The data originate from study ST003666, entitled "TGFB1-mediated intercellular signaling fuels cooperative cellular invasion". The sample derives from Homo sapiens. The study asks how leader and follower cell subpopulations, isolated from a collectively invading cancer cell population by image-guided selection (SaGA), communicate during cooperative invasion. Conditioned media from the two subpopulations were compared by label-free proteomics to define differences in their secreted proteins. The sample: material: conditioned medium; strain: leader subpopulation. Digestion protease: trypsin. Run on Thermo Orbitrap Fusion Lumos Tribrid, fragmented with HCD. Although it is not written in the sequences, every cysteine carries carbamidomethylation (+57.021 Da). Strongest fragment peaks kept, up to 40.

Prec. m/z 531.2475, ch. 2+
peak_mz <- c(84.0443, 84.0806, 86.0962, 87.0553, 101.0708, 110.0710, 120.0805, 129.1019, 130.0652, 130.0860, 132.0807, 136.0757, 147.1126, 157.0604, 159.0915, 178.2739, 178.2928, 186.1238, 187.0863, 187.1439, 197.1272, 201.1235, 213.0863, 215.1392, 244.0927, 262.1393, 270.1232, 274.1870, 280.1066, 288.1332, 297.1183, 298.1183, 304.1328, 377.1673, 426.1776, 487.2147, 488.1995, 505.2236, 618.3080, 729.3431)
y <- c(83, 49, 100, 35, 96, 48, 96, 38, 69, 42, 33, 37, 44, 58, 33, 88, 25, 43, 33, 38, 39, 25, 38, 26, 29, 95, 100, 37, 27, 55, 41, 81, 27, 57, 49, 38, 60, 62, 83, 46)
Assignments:
- y1 +K, 147.11
- y2 +D, 262.14
- y3 +D, 377.17
- y4 +Q, 505.22
- y5 +L, 618.31
- y1-H2O, 129.10
- y1-NH3, 130.09
- y4-H2O, 487.21
- y4-NH3, 488.20
- y6-NH3, 729.34
- b2-H2O, 298.12
- b3-H2O, 426.18
- a2, 288.13
- int QD, 244.09
- immonium E-H2O, 84.04
- immonium K-NH3, 84.08
- immonium L/I, 86.10
- immonium Q, 101.07
- immonium W, 159.09
Proposed sequence: EWQLQDDK (99%)
Molecular formula: C46H68N12O17 | Intensity explained: 54% | Cleavages seen: 5 of 7 | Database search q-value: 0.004 | Taxon: Homo sapiens | Measured neutral mass: 1060.480 Da | Peptide ends: one end was not made by the enzyme